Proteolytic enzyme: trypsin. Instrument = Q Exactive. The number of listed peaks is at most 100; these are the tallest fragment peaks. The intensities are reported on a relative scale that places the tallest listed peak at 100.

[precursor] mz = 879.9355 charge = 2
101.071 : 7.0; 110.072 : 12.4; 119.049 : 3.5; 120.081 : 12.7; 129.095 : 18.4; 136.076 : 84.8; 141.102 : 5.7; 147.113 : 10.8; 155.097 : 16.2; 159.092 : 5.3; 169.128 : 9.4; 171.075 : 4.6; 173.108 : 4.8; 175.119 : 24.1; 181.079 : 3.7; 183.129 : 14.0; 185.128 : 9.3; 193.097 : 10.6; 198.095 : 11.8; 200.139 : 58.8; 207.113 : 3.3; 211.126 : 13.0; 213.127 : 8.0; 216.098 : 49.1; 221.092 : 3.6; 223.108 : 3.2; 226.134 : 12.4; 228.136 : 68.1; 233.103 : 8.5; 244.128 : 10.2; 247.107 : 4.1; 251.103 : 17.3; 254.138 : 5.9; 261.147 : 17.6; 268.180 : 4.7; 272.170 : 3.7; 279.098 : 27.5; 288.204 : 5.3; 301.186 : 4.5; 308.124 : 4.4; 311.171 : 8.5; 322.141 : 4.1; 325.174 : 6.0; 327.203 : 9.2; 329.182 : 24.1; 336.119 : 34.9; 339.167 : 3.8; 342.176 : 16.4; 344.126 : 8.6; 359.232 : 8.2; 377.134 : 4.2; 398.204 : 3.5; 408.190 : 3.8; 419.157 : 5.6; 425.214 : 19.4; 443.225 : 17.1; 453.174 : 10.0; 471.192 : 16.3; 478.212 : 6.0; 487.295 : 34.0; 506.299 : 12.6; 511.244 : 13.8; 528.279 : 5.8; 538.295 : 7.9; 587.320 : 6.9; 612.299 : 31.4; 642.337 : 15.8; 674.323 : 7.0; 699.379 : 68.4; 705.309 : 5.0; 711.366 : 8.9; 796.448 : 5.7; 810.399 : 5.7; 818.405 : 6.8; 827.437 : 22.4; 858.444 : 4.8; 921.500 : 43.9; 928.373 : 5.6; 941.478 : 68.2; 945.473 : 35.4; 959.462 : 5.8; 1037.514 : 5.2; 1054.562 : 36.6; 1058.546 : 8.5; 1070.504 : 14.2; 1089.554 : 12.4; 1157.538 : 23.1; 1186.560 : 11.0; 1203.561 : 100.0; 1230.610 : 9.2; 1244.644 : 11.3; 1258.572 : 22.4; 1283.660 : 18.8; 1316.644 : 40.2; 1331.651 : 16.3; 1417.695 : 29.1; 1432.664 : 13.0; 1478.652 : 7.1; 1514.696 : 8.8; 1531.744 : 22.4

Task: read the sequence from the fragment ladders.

Precursor m/z 879.9355 at 2+ works out to 1757.856 Da neutral mass.

From a start of water plus a proton (19.018), the y ions read from the C-terminal end:
y1 175.119: +156.101 = R
y2 288.204: +113.085 = L/I
y4 487.295: +199.091 = a gap that may be A + Q (this step gives no order)
y6 699.379: +212.084 = a gap that may be D + P (this step gives no order)
y7 827.437: +128.058 = Q
y8 941.478: +114.041 = N
y9 1054.562: +113.084 = L/I
y10 1203.561: +148.999 = C(+45.99)
y11 1316.644: +113.083 = L/I
y12 1417.695: +101.051 = T
y13 1531.744: +114.049 = N
Last y ion to whole peptide (MH+): 227.12 = a gap that may be A + R, or L/I + N, or Q + V (this step gives no order)

b ions read from the N-terminal end; the starting point is a proton (1.007):
b2 228.136: +227.129 = a gap that may be A + R, or L/I + N, or Q + V (this step gives no order)
b3 342.176: +114.040 = N
b4 443.225: +101.049 = T
b6 705.309: +262.084 = a gap that may be C(+45.99) + L/I, or D + F, or M + M (this step gives no order)
b 1157.538: +452.229 = an unread stretch

Between the cleavages of b 1157.538 and y 699.379, by the precursor mass: 97.05 = P
Between the cleavages of b 1157.538 and y 487.295, by the precursor mass: 115.04 = D

Combined: (227.129 Da)NTLC(mmts)LNQPD(199.091 Da)LR. These steps give only the mass of each gap. Read L as L or I.

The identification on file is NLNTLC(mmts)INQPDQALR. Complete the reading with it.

227.129: NL, 227.127 by calculation
199.091: QA, 199.096 by calculation
Peptide mass: 1757.855 Da (calculated).

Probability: 99%
Ions assigned: 101.071: Q immonium, 175.119: y1, 185.128: internal-AL, 200.139: a2, 216.098: internal-NT, 228.136: b2, 288.204: y2, 311.171: internal-LNT-18, 329.182: internal-LNT, 342.176: b3, 377.134: internal-C(mmts)IN, 425.214: b4-18, 443.225: b4, 487.295: y4, 538.295: b5-18, 699.379: y6, 705.309: b6, 810.399: y7-17, 827.437: y7, 941.478: y8, 1054.562: y9, 1157.538: b10, 1203.561: y10, 1316.644: y11, 1417.695: y12, 1514.696: y13-17, 1531.744: y13
Probably mixed in: YDGYTSC(mmts)PLVTSYNK, charge 2, m/z 878.88; its peaks: 147.113: y1, 279.098: b2, 336.119: b3, 612.299: y5, 711.366: y6, 921.500: y8, 1070.504: y9